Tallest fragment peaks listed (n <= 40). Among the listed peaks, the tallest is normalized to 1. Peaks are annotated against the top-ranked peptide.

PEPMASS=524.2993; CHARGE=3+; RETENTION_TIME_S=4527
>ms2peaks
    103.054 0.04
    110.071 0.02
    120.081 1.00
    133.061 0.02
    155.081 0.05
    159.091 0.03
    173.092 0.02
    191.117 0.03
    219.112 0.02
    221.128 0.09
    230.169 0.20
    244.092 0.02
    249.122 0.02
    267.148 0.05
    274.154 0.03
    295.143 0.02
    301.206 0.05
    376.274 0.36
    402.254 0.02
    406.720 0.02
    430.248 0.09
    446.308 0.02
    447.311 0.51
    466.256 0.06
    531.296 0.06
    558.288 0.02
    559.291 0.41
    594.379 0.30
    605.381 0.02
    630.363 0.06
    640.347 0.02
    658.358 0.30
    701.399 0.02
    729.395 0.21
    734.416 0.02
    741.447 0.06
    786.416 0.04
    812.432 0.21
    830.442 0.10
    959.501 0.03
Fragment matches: imm F = 120.08 | internal-AT-H2O = 155.08 | internal-AT = 173.09 | internal-FA-CO = 191.12 | internal-FA = 219.11 | internal-TF-CO = 221.13 | intact tag = 230.17 | internal-TF = 249.12 | internal-FF-CO = 267.15 | internal-FF = 295.14 | b1+ = 301.21 | y1+ = 376.27 | a2+ = 402.25 | b2+ = 430.25 | y2+ = 447.31 | a3+ = 531.30 | b3+ = 559.29 | y3+ = 594.38 | a4+ = 630.36 | b4-H2O+ = 640.35 | b4+ = 658.36 | a5+ = 701.40 | b5+ = 729.40 | y4+ = 741.45 | b6-H2O+ = 812.43 | b6+ = 830.44 | b7-H2O+ = 959.50
Best candidate: [+229.1629]-AEEVATFFAK[+229.1629]
Est. probability: 99%
Competing matches: nothing close
Modified residues: a TMT 6/10/11-plex tag on the N-terminus and a TMT 6/10/11-plex tag on K10
Formula: C68[13C]8H117N13[15N]2O20
Theoretical neutral mass: 1569.8808 Da
Cleavages seen: 9 of 9
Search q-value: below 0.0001
Stretches of unproven order: none

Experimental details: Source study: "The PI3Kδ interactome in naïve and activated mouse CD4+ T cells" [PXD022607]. The origin of the sample is Mus musculus. Sample conditions: material: CD4+ T cell blasts; extract: streptavidin affinity purification; mixed: p110δ-AviTag vs control pull-down, unstimulated vs TCR-stimulated. Digestion: trypsin. Spectra were acquired by HCD fragmentation; the instrument was Q Exactive Plus.